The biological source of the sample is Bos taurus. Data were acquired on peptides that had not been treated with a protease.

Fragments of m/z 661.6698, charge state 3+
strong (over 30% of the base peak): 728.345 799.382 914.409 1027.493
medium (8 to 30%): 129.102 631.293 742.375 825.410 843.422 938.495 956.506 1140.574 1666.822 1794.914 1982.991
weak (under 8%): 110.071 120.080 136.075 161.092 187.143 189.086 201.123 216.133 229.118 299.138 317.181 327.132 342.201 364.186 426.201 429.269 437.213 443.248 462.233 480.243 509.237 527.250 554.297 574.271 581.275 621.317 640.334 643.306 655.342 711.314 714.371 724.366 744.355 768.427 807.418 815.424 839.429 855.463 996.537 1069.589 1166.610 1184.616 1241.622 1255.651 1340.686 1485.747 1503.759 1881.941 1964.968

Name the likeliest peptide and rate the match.
TSKYYVTIIDAPGHRDF (99%)

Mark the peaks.
| m/z | ion |
|---|---|
| 110.071 | H immonium |
| 120.080 | F immonium |
| 136.075 | Y immonium |
| 161.092 | a2 |
| 189.086 | b2 |
| 201.123 | int. VT |
| 216.133 | int. SK |
| 229.118 | int. ID |
| 299.138 | int. YY-CO |
| 317.181 | b3 |
| 327.132 | int. YY |
| 342.201 | int. IID |
| 364.186 | int. YVT |
| 426.201 | int. YYV |
| 437.213 | y3 |
| 443.248 | int. TIID |
| 462.233 | b4-H2O |
| 480.243 | b4 |
| 527.250 | int. YYVT |
| 554.297 | int. KYYV |
| 574.271 | y4 |
| 621.317 | y11 2+ |
| 631.293 | y5 |
| 643.306 | b5 |
| 711.314 | y6-NH3 |
| 724.366 | b6-H2O |
| 728.345 | y6 |
| 742.375 | b6 |
| 799.382 | y7 |
| 815.424 | a7 |
| 825.410 | b7-H2O |
| 843.422 | b7 |
| 914.409 | y8 |
| 938.495 | b8-H2O |
| 956.506 | b8 |
| 1027.493 | y9 |
| 1069.589 | b9 |
| 1140.574 | y10 |
| 1166.610 | b10-H2O |
| 1184.616 | b10 |
| 1241.622 | y11 |
| 1255.651 | b11 |
| 1340.686 | y12 |
| 1485.747 | y13-H2O |
| 1503.759 | y13 |
| 1666.822 | y14 |
| 1794.914 | y15 |
| 1881.941 | y16 |
| 1982.991 | prec |

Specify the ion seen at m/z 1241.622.
m/z 1241.622 is assigned as y11, that is, the last 11 residues (TIIDAPGHRDF), charge 1+.

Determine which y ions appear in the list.
y3, y4, y5, y6, y7, y8, y9, y10, y11, y12, y13, y14, y15 and y16.